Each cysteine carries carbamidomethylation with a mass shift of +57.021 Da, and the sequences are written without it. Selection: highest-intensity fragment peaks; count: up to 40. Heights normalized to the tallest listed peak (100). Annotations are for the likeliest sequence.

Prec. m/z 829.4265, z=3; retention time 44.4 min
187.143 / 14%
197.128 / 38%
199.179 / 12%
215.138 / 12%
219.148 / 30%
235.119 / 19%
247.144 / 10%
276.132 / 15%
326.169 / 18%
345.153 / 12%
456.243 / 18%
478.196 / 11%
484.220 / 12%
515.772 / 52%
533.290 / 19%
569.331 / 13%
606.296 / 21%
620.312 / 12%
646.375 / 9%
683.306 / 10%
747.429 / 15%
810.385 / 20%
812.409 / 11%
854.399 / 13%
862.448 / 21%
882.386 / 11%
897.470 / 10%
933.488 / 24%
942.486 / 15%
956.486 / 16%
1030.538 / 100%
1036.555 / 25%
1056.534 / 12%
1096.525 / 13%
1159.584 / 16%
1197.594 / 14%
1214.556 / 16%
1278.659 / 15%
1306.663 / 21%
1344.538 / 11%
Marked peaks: 854.399 y7, 1096.525 y9, 1306.663 y11, 956.486 y16²⁺, 1056.534 y18²⁺, 247.144 b2, 219.148 a2
Ranked matches:
1. VFQSLPHENKPLT(+27.99)LSNYQTNK	0.20
2. VFQSLPHENKPLTLS(+27.99)NYQTNK	0.10
3. VFQSLPHENKPLTLSNYQT(+27.99)NK	0.05
4. other	0.65
The doubt is over which residue is modified.
Observed mass: 2485.258 Da

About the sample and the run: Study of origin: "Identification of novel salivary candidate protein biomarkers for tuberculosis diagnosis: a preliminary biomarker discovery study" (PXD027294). The analysed material came from Homo sapiens. Saliva from people presenting with symptoms suggestive of tuberculosis was profiled by label-free shotgun proteomics to find candidate diagnostic protein biomarkers. Eleven confirmed TB cases were age-matched with eleven patients with other respiratory diseases, and pooled TB and non-TB samples were also run. Conditions of this sample: material: saliva. Enzymatic digestion was performed using trypsin. Precursors were fragmented using HCD; instrument: Q Exactive.